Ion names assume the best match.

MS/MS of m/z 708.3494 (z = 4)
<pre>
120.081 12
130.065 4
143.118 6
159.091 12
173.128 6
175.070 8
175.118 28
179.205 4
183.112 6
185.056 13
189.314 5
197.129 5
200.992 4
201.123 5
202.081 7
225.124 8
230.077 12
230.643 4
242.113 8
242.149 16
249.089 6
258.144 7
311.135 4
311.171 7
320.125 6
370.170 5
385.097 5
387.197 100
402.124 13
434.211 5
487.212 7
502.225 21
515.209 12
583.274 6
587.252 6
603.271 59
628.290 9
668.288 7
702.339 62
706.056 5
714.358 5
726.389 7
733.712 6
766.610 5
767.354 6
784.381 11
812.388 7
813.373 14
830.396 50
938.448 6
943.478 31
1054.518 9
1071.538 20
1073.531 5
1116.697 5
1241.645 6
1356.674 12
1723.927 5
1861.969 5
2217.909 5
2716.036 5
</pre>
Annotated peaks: 175.118 y1 +R, 387.197 y3 +PD, 502.225 y4 +D, 603.271 y5 +T, 702.339 y6 +V, 830.396 y7 +Q, 943.478 y8 +L, 1071.538 y9 +Q, 1241.645 y11 +GI, 1073.531 y20 2+, 230.077 b2 +ND, 402.124 b4 +DG, 515.209 b5 +L, 628.290 b6 +L, 784.381 b8 +GV, 370.170 y3-NH3, 812.388 y7-H2O, 813.373 y7-NH3, 1054.518 y9-NH3, 385.097 b4-NH3, 668.288 b7-NH3, 767.354 b8-NH3, 938.448 b10-H2O, 202.081 a2, 487.212 a5, 173.128 internal VT-CO, 183.112 internal VT-H2O, 201.123 internal VT, 242.149 internal IQ, 249.089 internal TM(+15.99), 258.144 internal GVT, 320.125 internal TM(+15.99)A
Candidate: NDDGLLGVTASITM(+15.99)ANGIQLQVTDPDR
Confidence: very strong
Mods: oxidation on M14
Molecular formula: C117H196N34O45S
Precursor error: -4.6 ppm
Matched intensity: 75%
Bond coverage: 15 of 26
Protein: Uncharacterized protein (NVIE_016740, A0A060HS03)
Residues: 328-354
Protein's organism: Nitrososphaera viennensis

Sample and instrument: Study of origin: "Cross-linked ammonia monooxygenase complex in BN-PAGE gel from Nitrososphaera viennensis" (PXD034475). The analysed material came from Nitrososphaera viennensis EN76. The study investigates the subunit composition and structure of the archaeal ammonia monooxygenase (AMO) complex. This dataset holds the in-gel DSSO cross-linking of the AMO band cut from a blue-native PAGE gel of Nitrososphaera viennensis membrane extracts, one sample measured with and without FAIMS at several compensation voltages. Proteins were digested with trypsin. Instrument: Q Exactive HF; fragmentation: HCD.